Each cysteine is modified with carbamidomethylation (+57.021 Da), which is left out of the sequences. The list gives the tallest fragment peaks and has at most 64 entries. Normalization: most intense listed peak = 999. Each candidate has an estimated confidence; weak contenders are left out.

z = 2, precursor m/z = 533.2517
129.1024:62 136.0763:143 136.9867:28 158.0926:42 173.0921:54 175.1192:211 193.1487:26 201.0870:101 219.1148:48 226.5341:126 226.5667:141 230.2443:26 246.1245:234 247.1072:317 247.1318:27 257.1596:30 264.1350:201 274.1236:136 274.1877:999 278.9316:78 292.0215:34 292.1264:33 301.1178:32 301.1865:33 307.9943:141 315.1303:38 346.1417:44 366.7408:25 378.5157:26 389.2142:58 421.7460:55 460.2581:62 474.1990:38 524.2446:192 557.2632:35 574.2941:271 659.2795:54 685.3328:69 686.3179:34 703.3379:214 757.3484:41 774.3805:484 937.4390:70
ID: QYAENADVR [near certain]
Calculated monoisotopic mass: 1064.4887 Da; Backbone bonds with an ion: 7 of 8; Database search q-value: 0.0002; Neutral mass: 1064.489 Da; Order not fixed by the main ion series: N5-A6
Fragment ions: 175.12 y1, 274.19 y2, 389.21 y3, 574.29 y5, 703.34 y6, 774.38 y7, 937.44 y8, 292.13 b2, 158.09 y1-NH3, 257.16 y2-NH3, 557.26 y5-NH3, 685.33 y6-H2O, 686.32 y6-NH3, 757.35 y7-NH3, 346.14 b3-NH3, 474.20 b4-H2O, 659.28 b6-H2O, 264.14 a2, 524.24 prec-H2O++, 173.09 int. AE-CO, 201.09 int. AE, 315.13 int. AEN, 136.08 imm. Y

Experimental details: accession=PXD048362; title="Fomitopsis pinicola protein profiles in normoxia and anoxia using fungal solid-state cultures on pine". Source organism: Fomitopsis pinicola. The digesting enzyme was trypsin. Instrument used: Orbitrap Exploris 480.